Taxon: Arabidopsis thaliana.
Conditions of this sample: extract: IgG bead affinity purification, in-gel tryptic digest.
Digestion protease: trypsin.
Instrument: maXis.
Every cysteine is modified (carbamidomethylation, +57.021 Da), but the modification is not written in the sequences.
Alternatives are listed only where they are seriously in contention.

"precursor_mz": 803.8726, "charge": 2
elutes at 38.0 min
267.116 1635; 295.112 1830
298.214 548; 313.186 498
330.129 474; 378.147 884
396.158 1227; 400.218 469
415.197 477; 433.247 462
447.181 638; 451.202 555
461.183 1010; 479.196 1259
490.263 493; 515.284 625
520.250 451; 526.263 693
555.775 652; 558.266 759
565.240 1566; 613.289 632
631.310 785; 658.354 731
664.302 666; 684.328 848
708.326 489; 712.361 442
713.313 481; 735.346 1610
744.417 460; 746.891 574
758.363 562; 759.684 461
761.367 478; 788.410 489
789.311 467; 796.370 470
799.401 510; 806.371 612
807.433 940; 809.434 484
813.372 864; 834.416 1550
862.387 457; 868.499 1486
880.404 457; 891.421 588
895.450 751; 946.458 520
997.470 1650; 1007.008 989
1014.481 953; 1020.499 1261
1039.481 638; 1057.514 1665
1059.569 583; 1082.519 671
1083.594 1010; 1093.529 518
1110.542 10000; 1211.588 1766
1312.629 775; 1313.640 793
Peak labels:
526.263  y_4+
613.289  y_5+ +S
684.328  y_6+ +A
813.372  y_7+ +E
1110.542  y_10+ +PSL
555.775  y_10++
1211.588  y_11+ +T
1312.629  y_12+ +T
295.112  b_2+ +M(ox)F
396.158  b_3+ +T
378.147  b_3-H2O+
479.196  b_4-H2O+
267.116  a_2+
1313.640  y_12+ isotope
Peptide: M(ox)FTTPSLEASYSTR [very strong, 99%]
Molecular formula: C69H107N17O25S; Calculated monoisotopic mass: 1605.7345 Da; Error: -2.4 ppm; Intensity explained: 40%; Backbone bonds with an ion: 7 of 13; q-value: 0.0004; Protein match: Cytochrome P450 - like protein (CYP706A2, O49652); Position in protein: 157-170; Protein's organism: Arabidopsis thaliana; Precursor neutral mass: 1605.731 Da